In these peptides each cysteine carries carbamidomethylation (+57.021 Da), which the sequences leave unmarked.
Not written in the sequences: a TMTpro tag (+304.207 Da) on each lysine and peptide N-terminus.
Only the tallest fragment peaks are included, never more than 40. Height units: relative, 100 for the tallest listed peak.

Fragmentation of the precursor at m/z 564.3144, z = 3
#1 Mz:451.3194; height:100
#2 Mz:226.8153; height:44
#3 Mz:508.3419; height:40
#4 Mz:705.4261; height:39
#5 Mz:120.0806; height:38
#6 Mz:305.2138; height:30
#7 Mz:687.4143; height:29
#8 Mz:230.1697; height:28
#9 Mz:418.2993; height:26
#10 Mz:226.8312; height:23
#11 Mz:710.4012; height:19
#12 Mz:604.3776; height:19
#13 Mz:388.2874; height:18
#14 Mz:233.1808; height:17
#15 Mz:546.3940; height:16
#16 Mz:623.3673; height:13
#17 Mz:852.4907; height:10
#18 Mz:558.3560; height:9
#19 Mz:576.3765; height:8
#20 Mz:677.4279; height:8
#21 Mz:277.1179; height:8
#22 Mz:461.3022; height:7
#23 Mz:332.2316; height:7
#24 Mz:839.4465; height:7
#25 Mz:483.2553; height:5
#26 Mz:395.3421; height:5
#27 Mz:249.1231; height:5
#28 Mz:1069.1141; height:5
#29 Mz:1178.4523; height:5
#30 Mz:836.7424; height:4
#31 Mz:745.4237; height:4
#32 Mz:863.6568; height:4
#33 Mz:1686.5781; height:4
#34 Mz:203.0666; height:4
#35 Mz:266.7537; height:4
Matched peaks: [(451.3194, "y1"), (508.3419, "y2"), (623.3673, "y3"), (710.4012, "y4"), (839.4465, "y5"), (418.2993, "b1"), (604.3776, "b2"), (705.4261, "b3"), (852.4907, "b4"), (687.4143, "b3-H2O"), (677.4279, "a3"), (203.0666, "internal SD"), (249.1231, "internal TF"), (277.1179, "internal FE"), (120.0806, "imm F"), (305.2138, "whole tag")]
Suggested sequence: LWTFESDGK
Probability: 99%
Molecular formula: C66[13C]14H121N13[15N]4O22 | Monoisotopic mass: 1689.9223 Da | Explained intensity: 64% | Bond coverage: 8 of 8 | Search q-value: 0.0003 | Order taken from the database: none

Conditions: Digestion enzyme: trypsin. Note that the instrument was Orbitrap Fusion Lumos.